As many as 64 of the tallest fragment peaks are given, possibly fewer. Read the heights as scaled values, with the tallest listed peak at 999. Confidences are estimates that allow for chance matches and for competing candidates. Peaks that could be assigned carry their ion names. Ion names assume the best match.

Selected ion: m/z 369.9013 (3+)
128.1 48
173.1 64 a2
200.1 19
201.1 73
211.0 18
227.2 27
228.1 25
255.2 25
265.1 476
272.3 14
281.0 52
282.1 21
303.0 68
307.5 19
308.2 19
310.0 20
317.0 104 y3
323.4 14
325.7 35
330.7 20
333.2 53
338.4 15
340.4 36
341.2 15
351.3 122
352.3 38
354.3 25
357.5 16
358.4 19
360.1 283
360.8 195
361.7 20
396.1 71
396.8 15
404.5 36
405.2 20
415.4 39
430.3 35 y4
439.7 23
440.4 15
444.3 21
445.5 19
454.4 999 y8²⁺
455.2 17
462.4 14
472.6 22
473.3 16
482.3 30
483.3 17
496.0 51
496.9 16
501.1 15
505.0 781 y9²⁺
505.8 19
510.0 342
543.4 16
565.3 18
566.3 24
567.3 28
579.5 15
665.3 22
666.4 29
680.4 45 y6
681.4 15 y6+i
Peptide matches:
- VTVQHILVAK, 0.99
Elemental formula: C51H90N14O13
Explained intensity: 42%
Bonds covered: 5 of 9
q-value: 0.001
Precursor neutral mass: 1106.682 Da
Residues the ladder does not order: V3-Q4, H5-I6, V8-K10

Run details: The peptides come from proteins digested with trypsin. Acquisition: CID on LTQ Orbitrap Velos. MS2 resolution: low (0.5 m/z tolerance).